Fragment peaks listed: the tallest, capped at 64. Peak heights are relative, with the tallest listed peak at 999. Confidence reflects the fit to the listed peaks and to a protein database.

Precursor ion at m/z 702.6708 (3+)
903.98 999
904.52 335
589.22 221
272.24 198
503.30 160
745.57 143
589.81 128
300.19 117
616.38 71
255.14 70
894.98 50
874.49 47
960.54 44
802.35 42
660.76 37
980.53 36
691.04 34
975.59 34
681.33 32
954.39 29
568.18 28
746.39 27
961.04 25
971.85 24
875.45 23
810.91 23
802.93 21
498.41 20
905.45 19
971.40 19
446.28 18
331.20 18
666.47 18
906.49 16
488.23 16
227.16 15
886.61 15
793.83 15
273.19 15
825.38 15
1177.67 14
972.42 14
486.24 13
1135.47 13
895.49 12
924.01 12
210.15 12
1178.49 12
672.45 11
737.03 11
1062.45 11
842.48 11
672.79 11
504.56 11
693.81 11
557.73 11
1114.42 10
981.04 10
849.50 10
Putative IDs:
1. WIGEDKLEC(+57.02)TEELGDAIK - 0.99
Modified residues: carbamidomethylation on C9
Molecular formula: C91H144N22O33S
Theoretical neutral mass: 2104.9987 Da
Error: -3.9 ppm
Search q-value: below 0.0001
Source protein: Clathrin heavy chain linker core motif domain-containing protein (AB1Y20_005213, A0AB34J3M4)
Organism: Prymnesium parvum
Measured neutral mass: 2104.991 Da
Order not shown by the fragments: G3-E4, D5-E8, G14-I17
Ion assignments: 503.30: y5 | 616.38: y6 | 745.57: y7 | 874.49: y8 | 975.59: y9 | 568.18: y10++ | 810.91: y14++ | 903.98: y16++ | 960.54: y17++ | 300.19: b2 | 681.33: b11++ | 980.53: b17++ | 894.98: y16-H2O++ | 272.24: a2 | 746.39: y7 M+1

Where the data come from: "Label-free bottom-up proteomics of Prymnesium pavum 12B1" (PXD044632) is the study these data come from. organism=Prymnesium parvum. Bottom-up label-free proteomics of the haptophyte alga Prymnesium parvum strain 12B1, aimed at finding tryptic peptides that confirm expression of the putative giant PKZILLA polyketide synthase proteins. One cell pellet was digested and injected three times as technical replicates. Recorded for this sample: strain: 12B1; material: lyophilized cell pellet; extract: tryptic peptides (urea/SDS lysate). Proteins were proteolysed with trypsin. MS2 spectra: CID, acquired on Orbitrap Fusion. Fragments were measured at unit resolution, so match them within 0.5 m/z.